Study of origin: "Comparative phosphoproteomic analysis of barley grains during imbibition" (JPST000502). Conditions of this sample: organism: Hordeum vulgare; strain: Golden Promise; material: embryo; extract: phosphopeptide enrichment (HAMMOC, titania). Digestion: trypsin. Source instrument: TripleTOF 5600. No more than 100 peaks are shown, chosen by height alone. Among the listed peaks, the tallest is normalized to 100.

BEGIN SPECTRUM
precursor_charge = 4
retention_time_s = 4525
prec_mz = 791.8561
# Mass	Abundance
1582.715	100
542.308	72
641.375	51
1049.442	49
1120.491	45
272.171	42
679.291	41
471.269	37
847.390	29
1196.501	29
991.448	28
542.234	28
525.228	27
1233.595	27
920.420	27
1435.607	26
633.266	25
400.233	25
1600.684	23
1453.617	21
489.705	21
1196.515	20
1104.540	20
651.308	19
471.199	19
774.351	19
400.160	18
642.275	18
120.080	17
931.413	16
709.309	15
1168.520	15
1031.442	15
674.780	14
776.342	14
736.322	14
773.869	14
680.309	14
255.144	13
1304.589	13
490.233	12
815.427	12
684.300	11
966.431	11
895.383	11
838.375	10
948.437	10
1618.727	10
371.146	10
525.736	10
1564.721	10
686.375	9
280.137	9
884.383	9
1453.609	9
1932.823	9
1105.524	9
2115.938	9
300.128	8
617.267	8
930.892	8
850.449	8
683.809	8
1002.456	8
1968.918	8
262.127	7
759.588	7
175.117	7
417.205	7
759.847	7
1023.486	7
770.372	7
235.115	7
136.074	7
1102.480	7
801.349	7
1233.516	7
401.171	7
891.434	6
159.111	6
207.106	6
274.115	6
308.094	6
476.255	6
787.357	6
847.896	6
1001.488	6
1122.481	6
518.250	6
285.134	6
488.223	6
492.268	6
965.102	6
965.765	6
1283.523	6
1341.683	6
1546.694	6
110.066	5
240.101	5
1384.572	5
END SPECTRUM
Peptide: DFHAAHPSDAFSTSFGGGAALAC(gsh)VAAQPR - probable
Calculated monoisotopic mass: 3163.3876 Da
Intensity explained: 55%
Cleavages seen: 24 of 28
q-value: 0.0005
Order not fixed by the main ion series: D1-H3, S8-D9
Ions assigned: 542.308 is y5, 641.375 is y6, 1049.442 is b10, 1120.491 is y8, 272.171 is y2, 679.291 is b6, 471.269 is y4, 847.390 is y15²⁺, 542.234 is b5, 525.228 is b10²⁺, 1233.595 is y9, 633.266 is b12-H2O²⁺, 400.233 is y3, 1600.684 is b15-H2O, 489.705 is b9²⁺, 1196.515 is b11, 471.199 is b4, 400.160 is b3, 642.275 is b12²⁺, 120.080 is immonium F, 1168.520 is a11, 1031.442 is b10-H2O, 776.342 is b7, 736.322 is b14²⁺, 773.869 is y14²⁺, 255.144 is y2-NH3, 1304.589 is y10, 966.431 is b20²⁺, 895.383 is b18²⁺, 838.375 is b16²⁺, 1453.609 is b14-H2O, 2115.938 is b22, 930.892 is b19²⁺, 1968.918 is y18, 175.117 is y1, 787.357 is precursor-H2O⁴⁺, 847.896 is y15²⁺ isotope, 285.134 is FH internal, 1283.523 is b12, 1546.694 is y14, 1384.572 is b13